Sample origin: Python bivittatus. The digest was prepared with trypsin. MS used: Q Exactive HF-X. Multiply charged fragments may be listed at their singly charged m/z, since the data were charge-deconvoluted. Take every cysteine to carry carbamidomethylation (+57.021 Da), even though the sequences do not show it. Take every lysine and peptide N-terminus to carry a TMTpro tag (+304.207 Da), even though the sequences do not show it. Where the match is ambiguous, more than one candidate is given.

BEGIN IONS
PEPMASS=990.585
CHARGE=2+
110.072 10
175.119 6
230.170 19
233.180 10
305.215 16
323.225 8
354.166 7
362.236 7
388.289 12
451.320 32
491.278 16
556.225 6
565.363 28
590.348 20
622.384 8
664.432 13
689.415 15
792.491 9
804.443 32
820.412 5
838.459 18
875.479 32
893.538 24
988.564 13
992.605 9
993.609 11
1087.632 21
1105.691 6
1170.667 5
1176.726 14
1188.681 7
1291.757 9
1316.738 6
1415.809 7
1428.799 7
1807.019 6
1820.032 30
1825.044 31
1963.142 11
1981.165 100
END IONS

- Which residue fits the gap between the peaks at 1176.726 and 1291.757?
  The gap comes to 115.031. The residue that fits is aspartate (D), residue mass 115.027.

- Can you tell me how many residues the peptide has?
  Residues: 13.

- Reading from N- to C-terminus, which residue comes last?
  Lysine [K].

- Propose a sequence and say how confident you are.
  GEVVDAIVTQVNK
Estimated probability: 99%

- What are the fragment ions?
  b6 875.479
y1 451.320
b5 804.443
y2 565.363
y5 893.538
b8 1087.632
b3 590.348
whole tag 305.215
b2 491.278
b4 689.415
y8 1176.726
b7 988.564
y3 664.432
y6 13C 993.609
y6 992.605
y9 1291.757
y4 792.491
b9 1188.681
b11 1415.809
b1 362.236
b10 1316.738
y7 1105.691
b9-H2O 1170.667

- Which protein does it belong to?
  DNA-directed RNA polymerase subunit (POLR2G, A0A9F2RB98), residues 82 to 94.

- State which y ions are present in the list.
  y1, y2, y3, y4, y5, y6, y7, y8 and y9.

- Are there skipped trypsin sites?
  No, none.

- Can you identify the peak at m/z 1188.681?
  The identity of the m/z 1188.681 peak is b9: the first 9 residues (GEVVDAIVT), charge 1+.